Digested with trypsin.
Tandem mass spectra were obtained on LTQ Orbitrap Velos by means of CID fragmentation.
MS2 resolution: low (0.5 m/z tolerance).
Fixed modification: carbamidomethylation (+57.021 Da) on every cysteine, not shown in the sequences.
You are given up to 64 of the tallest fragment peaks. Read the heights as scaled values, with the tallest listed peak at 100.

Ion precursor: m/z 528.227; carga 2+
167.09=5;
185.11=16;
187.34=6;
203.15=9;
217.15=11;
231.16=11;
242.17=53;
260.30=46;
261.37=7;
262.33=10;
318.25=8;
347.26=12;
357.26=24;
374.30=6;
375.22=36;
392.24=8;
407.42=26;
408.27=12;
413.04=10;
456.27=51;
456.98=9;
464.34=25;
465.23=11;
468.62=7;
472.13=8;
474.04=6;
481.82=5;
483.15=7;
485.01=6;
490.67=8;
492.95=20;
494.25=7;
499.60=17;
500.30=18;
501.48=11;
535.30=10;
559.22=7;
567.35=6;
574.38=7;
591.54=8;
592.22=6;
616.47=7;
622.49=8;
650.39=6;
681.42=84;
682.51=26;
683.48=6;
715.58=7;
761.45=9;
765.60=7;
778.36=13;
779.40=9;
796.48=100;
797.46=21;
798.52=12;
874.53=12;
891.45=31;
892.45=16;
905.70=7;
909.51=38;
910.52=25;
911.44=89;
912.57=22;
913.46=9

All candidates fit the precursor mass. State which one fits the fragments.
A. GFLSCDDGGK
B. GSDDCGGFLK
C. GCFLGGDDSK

Answer: B, GSDDCGGFLK. Match counts for b and y ions: 4 for A, 12 for B and 6 for C.

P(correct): 0.99
Fragment matches: b3-H2O 242.17, y2 260.30, a4 347.26, b4-H2O 357.26, b4 375.22, y3 407.42, y8++ 456.27, y4 464.34, y4 isotope 465.23, b5 535.30, b6-H2O 574.38, b6 592.22, y6 681.42, y6 isotope 682.51, b8-H2O 778.36, y7 796.48, y7 isotope 797.46, b9-H2O 891.45, b9-H2O isotope 892.45, b9 909.51, b9 isotope 910.52, y8 911.44, y8 isotope 912.57